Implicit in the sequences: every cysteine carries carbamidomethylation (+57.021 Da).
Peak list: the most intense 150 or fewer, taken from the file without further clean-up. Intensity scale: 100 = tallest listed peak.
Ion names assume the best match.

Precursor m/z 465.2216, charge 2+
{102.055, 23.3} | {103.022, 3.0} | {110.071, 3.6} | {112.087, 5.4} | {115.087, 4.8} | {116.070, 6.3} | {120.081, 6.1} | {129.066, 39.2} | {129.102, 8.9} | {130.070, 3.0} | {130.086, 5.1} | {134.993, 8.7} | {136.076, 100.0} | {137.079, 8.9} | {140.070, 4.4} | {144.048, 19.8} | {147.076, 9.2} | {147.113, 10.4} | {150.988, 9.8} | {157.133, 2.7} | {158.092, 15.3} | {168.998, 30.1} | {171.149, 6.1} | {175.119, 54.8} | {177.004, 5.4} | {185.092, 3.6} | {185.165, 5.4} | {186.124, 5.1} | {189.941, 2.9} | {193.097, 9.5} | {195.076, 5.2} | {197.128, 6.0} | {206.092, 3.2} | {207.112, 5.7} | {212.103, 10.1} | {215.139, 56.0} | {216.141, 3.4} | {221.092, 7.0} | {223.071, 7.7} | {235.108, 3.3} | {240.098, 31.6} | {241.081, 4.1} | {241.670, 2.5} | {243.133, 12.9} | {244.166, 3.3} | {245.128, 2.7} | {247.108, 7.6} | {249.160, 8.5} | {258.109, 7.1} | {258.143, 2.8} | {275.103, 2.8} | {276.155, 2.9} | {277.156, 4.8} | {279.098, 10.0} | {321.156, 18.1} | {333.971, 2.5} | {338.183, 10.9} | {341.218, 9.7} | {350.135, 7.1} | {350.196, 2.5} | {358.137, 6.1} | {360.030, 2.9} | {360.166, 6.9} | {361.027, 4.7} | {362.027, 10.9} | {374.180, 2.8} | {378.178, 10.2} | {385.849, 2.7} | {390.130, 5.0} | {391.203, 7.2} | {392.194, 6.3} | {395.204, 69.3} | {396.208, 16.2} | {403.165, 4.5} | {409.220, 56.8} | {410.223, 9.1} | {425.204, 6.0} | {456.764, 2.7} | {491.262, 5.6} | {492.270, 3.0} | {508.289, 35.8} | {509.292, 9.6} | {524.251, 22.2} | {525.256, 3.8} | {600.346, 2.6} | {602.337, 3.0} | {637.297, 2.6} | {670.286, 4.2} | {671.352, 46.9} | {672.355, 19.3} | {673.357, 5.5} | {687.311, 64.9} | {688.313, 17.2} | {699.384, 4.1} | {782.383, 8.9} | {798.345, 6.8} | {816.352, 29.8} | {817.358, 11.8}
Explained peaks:
mz,ion
175.119,y1
338.183,y2
409.220,y3
524.251,y4
687.311,y5
816.352,y6
243.133,b2
158.092,y1-NH3
321.156,y2-NH3
392.194,y3-NH3
670.286,y5-NH3
798.345,y6-H2O
215.139,a2
207.112,internal AY-CO
235.108,internal AY
279.098,internal YD
350.135,internal YDA
102.055,imm E
112.087,imm R-NH3
136.076,imm Y
137.079,imm Y 13C
216.141,a2 13C
410.223,y3 13C
525.256,y4 13C
688.313,y5 13C
817.358,y6 13C
Rank 1: IEYDAYR
Chance of being right: 0.65
Alternatives: LEYDAYR (0.35)
Neutral mass: 928.429 Da

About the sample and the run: The biological source of the sample is Homo sapiens. Conditions of this sample: strain: OSU-CLL; material: cells; treatment: alkyne-tagged analog 19; time: 2 h; extract: click-chemistry biotin azide streptavidin pull-down, tryptic digest. Digest: trypsin. Setup: Orbitrap Fusion Lumos, HCD.